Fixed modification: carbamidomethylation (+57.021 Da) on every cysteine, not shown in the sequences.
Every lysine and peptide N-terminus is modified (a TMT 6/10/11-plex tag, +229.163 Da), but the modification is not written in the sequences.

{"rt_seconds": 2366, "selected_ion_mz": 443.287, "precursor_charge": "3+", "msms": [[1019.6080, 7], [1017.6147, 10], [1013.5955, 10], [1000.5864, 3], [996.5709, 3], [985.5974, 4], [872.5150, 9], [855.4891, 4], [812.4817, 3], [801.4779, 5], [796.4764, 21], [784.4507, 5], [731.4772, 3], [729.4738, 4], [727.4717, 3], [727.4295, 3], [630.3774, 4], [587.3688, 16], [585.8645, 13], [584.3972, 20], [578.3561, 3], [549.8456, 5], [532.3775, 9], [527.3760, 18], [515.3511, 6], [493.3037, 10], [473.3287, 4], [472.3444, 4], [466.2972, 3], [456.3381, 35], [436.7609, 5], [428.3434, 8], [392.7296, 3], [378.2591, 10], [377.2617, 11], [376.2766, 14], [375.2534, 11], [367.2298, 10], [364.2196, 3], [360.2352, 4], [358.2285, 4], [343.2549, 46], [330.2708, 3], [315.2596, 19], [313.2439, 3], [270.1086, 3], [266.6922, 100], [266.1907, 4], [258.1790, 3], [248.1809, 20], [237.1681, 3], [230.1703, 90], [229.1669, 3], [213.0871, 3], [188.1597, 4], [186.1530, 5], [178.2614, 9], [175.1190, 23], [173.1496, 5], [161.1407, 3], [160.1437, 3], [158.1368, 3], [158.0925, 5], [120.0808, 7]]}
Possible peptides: {"LIAGPDKR": "99%"}
Modified residues: only the fixed ones | Monoisotopic mass: 1326.8389 Da | Backbone bonds with an ion: 6 of 7 | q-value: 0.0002 | Order not fixed by the main ion series: P5-D6
Peak identities: y1 175.1190; y2 532.3775; y2++ 266.6922; y5 801.4779; y6 872.5150; y6++ 436.7609; y7 985.5974; y7++ 493.3037; b1 343.2549; b2 456.3381; b3 527.3760; b4 584.3972; b6 796.4764; y1-NH3 158.0925; y2-NH3 515.3511; y2-NH3++ 258.1790; y3-NH3 630.3774; y4-NH3 727.4295; y4-NH3++ 364.2196; y5-NH3 784.4507; y5-NH3++ 392.7296; y6-NH3 855.4891; a1 315.2596; a2 428.3434; internal-PD 213.0871; internal-GPD 270.1086; whole tag 230.1703

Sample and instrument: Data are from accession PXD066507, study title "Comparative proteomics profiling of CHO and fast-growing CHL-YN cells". In terms of species, the sample is from Cricetulus griseus. Recorded for this sample: tmt channels: CHO-K1-IgG cells, CHL-YN-IgG cells, lung tissue (triplicates); fraction: 24. Protease: trypsin. The instrument in this experiment was Orbitrap Fusion Lumos; ions were fragmented by HCD.